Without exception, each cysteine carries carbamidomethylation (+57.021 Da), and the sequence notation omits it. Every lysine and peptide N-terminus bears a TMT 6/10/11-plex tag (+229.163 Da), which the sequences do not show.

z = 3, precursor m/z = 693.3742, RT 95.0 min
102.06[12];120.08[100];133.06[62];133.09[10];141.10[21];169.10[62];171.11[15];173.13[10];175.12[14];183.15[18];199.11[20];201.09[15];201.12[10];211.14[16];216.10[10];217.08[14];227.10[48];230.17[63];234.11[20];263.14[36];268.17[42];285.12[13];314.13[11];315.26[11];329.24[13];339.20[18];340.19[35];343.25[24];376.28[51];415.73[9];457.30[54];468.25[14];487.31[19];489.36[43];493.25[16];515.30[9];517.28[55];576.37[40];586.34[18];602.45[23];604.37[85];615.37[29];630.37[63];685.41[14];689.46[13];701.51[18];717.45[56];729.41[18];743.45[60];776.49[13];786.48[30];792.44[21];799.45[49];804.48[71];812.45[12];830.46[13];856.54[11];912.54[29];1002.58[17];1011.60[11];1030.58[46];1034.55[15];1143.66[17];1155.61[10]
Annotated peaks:
102.06 immonium E
120.08 immonium F
133.06 y1+
216.10 y2-H2O+
217.08 y2-NH3+
230.17 cleaved tag
234.11 y2+
268.17 int PAV
314.13 int SPE
315.26 a1+
339.20 int PAVA
340.19 int PEL
343.25 b1+
457.30 b2+
468.25 int PAVAE
576.37 a3+
604.37 b3+
689.46 a4+
717.45 b4+
776.49 a5+
786.48 b5-H2O+
804.48 b5+
1002.58 a7+
1030.58 b7+
1143.66 b8+
Rank 1: LNFLSPELPAVAEFSTN (99%)
Modifications: only the fixed ones
Molecular formula: C93[13C]4H149N20[15N]O29
Calculated monoisotopic mass: 2077.0935 Da
Precursor mass error: +3.5 ppm
Explained intensity: 48%
Bond coverage: 9 of 16
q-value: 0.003
Source protein: Trifunctional enzyme subunit beta, mitochondrial (Hadhb, Q99JY0)
Location: 205-221
Precursor neutral mass: 2077.101 Da
Peptide ends: one end was not made by the enzyme
Order not fixed by the main ion series: P6-E7, P9-S15

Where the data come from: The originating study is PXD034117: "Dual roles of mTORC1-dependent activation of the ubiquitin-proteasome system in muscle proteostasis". Derived from Mus musculus. Recorded for this sample: material: skeletal muscle. Peptides were produced with trypsin as the protease. Run on Q Exactive HF.